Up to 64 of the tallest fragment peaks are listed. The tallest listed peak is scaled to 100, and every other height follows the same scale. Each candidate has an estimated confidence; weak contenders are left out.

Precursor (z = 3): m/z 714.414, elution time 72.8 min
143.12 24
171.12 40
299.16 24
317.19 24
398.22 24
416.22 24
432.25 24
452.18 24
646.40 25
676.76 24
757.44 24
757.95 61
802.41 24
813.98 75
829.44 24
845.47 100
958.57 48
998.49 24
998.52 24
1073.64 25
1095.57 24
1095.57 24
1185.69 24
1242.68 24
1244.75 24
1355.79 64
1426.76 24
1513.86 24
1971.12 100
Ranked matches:
  AVSSGILSALGNLLAQTIEKR | high, 90%
Modified residues: none; Theoretical neutral mass: 2140.2216 Da; Explained intensity: 54%; Bond coverage: 9 of 20; Measured neutral mass: 2140.220 Da; Order taken from the database: A1-V2, S3-I6, S8-A9, L10-G11, N12-L13, A15-Q16, T17-I18, E19-R21
Identified fragments:
143.12 24 unassigned
171.12 40 b2
299.16 24 unassigned
317.19 24 unassigned
398.22 24 unassigned
416.22 24 unassigned
432.25 24 y3
452.18 24 unassigned
646.40 25 y5
676.76 24 unassigned
757.44 24 y14^2
757.95 61 unassigned
802.41 24 unassigned
813.98 75 y15^2
829.44 24 unassigned
845.47 100 y7
958.57 48 y8
998.49 24 unassigned
998.52 24 unassigned
1073.64 25 unassigned
1095.57 24 unassigned
1095.57 24 unassigned
1185.69 24 y10
1242.68 24 unassigned
1244.75 24 unassigned
1355.79 64 y12
1426.76 24 unassigned
1513.86 24 y14
1971.12 100 y19

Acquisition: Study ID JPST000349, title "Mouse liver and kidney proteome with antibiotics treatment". Organism of origin: Mus musculus. Peptides were generated by digestion with trypsin. The spectra were recorded on TripleTOF 5600.